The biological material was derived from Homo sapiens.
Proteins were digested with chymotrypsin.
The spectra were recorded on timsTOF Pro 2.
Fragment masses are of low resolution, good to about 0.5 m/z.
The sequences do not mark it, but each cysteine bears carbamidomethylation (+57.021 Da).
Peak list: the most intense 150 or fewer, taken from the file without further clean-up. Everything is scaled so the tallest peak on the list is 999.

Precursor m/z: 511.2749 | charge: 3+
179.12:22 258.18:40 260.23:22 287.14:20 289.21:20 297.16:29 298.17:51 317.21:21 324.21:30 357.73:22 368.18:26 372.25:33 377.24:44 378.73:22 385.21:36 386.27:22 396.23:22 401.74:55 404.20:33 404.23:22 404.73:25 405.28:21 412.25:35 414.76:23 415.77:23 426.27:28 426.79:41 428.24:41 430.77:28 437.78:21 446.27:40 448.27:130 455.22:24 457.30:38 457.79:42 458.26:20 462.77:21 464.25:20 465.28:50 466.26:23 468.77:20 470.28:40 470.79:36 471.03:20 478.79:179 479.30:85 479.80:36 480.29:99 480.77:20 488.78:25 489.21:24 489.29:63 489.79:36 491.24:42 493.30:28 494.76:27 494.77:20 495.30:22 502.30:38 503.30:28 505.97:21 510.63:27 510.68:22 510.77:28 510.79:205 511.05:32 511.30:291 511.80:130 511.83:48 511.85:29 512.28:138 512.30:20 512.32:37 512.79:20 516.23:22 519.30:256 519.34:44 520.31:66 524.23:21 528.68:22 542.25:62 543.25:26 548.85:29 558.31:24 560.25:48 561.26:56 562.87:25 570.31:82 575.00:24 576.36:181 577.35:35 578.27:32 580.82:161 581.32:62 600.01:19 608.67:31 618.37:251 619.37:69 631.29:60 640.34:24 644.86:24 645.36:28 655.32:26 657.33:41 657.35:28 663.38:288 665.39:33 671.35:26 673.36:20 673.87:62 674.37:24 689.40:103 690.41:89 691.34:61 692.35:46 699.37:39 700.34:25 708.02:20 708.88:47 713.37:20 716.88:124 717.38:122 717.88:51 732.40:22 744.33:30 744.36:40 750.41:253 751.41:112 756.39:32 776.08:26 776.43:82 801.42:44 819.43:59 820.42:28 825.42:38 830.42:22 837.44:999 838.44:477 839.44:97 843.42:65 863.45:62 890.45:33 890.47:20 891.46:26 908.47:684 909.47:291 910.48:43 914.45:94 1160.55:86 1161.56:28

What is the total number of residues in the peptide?
16 residues.

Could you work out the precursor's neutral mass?
It is 1530.803 Da, since (m/z − 1.00728) × 3 gives that value.

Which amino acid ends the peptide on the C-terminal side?
Lysine (K).

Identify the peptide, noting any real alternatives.
#1 VSGKPAESSAVAATEK (prob. 0.90)

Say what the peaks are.
b4 at 372.25; y3 at 377.24; y4 at 448.27; y5 at 519.30; y12 2+ at 580.82; y6 at 618.37; y6 13C at 619.37; y7 at 689.40; y15 2+ at 716.88; b8 at 756.39; y8 at 776.43; b9 at 843.42; y9 at 863.45; b10 at 914.45; y12 at 1160.55; y12 13C at 1161.56

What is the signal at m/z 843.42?
m/z 843.42 corresponds to b9, i.e. the first 9 residues (VSGKPAESS), charge 1+.

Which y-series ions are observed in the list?
y3, y4, y5, y6, y7, y8, y9, y12 and y15.

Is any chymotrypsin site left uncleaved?
It has none.

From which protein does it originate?
NADH dehydrogenase [ubiquinone] 1 alpha subcomplex subunit 7 (NDUFA7, O95182), residues 77 to 92.